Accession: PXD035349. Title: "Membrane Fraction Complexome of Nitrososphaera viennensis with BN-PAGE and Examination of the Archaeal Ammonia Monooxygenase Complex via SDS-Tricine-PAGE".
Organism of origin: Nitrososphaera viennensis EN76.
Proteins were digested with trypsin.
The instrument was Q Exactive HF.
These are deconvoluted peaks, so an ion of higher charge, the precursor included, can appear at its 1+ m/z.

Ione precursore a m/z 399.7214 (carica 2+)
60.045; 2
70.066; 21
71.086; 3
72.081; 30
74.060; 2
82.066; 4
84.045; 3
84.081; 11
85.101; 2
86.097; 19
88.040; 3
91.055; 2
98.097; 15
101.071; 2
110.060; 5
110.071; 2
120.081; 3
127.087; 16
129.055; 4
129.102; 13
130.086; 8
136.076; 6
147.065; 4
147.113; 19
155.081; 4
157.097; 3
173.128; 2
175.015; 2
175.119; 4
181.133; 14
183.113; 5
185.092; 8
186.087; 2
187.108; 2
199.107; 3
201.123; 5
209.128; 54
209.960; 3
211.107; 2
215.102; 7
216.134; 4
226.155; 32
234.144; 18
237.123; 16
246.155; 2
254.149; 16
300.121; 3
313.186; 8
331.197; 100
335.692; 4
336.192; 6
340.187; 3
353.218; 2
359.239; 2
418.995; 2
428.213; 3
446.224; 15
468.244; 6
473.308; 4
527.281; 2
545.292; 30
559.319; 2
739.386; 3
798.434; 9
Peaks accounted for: [(147.113, "y1 +K"), (234.144, "y2 +S"), (331.197, "y3 +P"), (446.224, "y4 +D"), (545.292, "y5 +V"), (155.081, "b1 +(+26)-Q"), (254.149, "b2 +V"), (353.218, "b3 +V"), (468.244, "b4 +D"), (129.102, "y1-H2O"), (130.086, "y1-NH3"), (216.134, "y2-H2O"), (313.186, "y3-H2O"), (428.213, "y4-H2O"), (215.102, "y4-NH3 2+"), (527.281, "y5-H2O"), (237.123, "b2-NH3"), (336.192, "b3-NH3"), (127.087, "a1"), (226.155, "a2"), (798.434, "p"), (157.097, "internal PS-CO"), (185.092, "internal PS"), (300.121, "internal DPS"), (60.045, "imm(S)"), (70.066, "imm(P)"), (72.081, "imm(V)"), (84.045, "imm(Q-NH3)"), (84.081, "imm(K-NH3)"), (88.040, "imm(D)"), (101.071, "imm(Q)")]
Top hit: (+26)-QVVDPSK
Probability: 90%
Also possible: none in contention
Precursor error: -0.1 ppm | Bonds covered: 6 of 6 | Protein match: Uncharacterized protein (NVIE_016740, A0A060HS03) | Organism: Nitrososphaera viennensis | Neutral mass: 797.428 Da